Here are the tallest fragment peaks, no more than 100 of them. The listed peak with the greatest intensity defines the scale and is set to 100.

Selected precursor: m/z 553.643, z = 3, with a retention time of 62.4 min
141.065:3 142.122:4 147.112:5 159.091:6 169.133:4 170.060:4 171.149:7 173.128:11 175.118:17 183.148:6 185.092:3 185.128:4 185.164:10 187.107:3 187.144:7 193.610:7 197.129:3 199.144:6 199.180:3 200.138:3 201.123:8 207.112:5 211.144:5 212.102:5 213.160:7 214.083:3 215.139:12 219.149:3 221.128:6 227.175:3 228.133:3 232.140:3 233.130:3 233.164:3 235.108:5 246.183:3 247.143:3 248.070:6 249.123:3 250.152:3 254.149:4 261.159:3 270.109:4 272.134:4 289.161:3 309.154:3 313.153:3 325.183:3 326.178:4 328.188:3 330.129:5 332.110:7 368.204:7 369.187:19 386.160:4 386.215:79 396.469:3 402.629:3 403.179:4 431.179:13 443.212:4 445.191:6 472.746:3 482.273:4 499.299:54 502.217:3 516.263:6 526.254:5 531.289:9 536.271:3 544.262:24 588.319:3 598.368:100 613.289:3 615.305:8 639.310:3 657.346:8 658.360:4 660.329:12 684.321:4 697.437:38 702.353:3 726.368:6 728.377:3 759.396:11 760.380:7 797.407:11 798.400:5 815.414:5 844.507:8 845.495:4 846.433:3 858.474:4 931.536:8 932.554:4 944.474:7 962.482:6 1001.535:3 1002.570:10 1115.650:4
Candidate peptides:
  ITDDVIASFVVLPNR: 99%
Molecular formula: C75H123N19O23
Monoisotopic mass: 1657.9039 Da
Bond coverage: 12 of 14
Annotated peaks:
internal-VV-CO 171.149
y1 175.118
internal-LP-CO 183.148
internal-IA 185.128
internal-VI-CO 185.164
a2 187.144
y3 2+ 193.610
b2-H2O 197.129
internal-VV 199.144
internal-SF-CO 207.112
internal-LP 211.144
internal-PN 212.102
internal-VI 213.160
b2 215.139
internal-FV-CO 219.149
internal-SF 235.108
internal-FV 247.143
y4 2+ 250.152
y2-NH3 272.134
y2 289.161
internal-DVI 328.188
internal-DDV 330.129
internal-TDD 332.110
y3-H2O 368.204
y3-NH3 369.187
y3 386.215
internal-TDDV 431.179
internal-DDVI 443.212
b4 445.191
y4-NH3 482.273
y4 499.299
a5 516.263
b5-H2O 526.254
b5 544.262
y5 598.368
b6 657.346
y6 697.437
b7 728.377
b8-H2O 797.407
b8 815.414
y7 844.507
y8 931.536
b9-H2O 944.474
b9 962.482
y9 1002.570
y10 1115.650

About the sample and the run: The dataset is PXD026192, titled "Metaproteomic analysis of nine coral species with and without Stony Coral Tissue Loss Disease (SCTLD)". Experimental condition: organism: Meandrina meandrites; material: coral nubbin (tissue with skeleton). The enzyme used for digestion was trypsin. Data acquired on Orbitrap Fusion Lumos.